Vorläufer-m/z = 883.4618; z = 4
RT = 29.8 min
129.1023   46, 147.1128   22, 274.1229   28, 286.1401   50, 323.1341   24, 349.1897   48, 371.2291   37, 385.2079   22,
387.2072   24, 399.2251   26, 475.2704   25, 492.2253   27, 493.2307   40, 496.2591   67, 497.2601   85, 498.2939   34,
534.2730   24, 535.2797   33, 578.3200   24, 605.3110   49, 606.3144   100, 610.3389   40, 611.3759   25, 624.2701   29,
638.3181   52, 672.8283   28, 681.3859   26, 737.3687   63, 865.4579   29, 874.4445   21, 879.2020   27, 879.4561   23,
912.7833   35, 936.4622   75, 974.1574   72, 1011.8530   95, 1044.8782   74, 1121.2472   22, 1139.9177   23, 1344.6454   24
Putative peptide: LGDIVLIAGKGHENYQELSTGRIDFSDAKEVR (prob. 0.60)
Measured neutral mass: 3529.818 Da
What each peak is: 1011.8530 -> y27+++; 936.4622 -> y25+++; 1044.8782 -> y28+++; 974.1574 -> y26+++; 286.1401 -> b3; 371.2291 -> a4; 912.7833 -> y24+++; 498.2939 -> b5; 879.2020 -> precursor-NH3++++; 399.2251 -> b4; 611.3759 -> b6; 879.4561 -> precursor-NH3++++ iso1; 1139.9177 -> y31+++; 385.2079 -> int(GDIV)

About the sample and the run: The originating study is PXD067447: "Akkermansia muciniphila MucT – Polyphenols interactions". Sample source (organism): Akkermansia muciniphila ATCC BAA-835. Conditions of this sample: strain: MucT (ATCC BAA-835); material: cells; medium: basal medium; treatment: vehicle control; time: 21 h. Proteins were cut into peptides with trypsin. Spectra were recorded on Orbitrap Exploris 480 using HCD fragmentation.